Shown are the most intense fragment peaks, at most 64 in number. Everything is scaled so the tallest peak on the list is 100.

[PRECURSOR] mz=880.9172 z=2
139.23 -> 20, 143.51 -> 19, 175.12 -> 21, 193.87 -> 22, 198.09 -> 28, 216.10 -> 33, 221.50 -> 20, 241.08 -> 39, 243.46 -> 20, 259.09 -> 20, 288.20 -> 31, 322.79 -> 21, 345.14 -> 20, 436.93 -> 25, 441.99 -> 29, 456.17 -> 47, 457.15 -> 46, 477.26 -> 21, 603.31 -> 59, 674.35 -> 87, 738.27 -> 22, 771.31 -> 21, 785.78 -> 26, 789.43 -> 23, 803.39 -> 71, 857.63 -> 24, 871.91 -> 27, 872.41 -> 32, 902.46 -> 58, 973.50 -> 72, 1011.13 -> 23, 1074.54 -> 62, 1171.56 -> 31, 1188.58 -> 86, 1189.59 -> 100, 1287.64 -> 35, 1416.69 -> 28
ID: QSEEVNTAVEAGEEIR
Match confidence: 0.99
Mods: none; Calculated mass: 1759.8224 Da; Precursor error: -1.5 ppm; Intensity explained: 77%; Bonds covered: 12 of 15; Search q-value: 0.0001; Protein: Myosin-10-like (myh14, A0A671X9Y8); Measured neutral mass: 1759.820 Da; Stretches of unproven order: Q1-S2, G12-E14
Identified fragments: 175.12 = y1 | 198.09 = b2-18 | 216.10 = b2 | 241.08 = int(EE-18) | 259.09 = int(EE) | 288.20 = y2 | 345.14 = b3 | 456.17 = b4-18 | 457.15 = b4-17 | 603.31 = y5 | 674.35 = y6 | 771.31 = b7-17 | 803.39 = y7 | 871.91 = precursor-18(2+) | 872.41 = precursor-18(2+) isotope | 902.46 = y8 | 973.50 = y9 | 1074.54 = y10 | 1171.56 = y11-17 | 1188.58 = y11 | 1189.59 = y11 isotope | 1287.64 = y12 | 1416.69 = y13

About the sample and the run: organism=Sparus aurata. Conditions of this sample: material: skin mucus; treatment: hypoxia. Digestion enzyme: trypsin. Spectra from Q Exactive.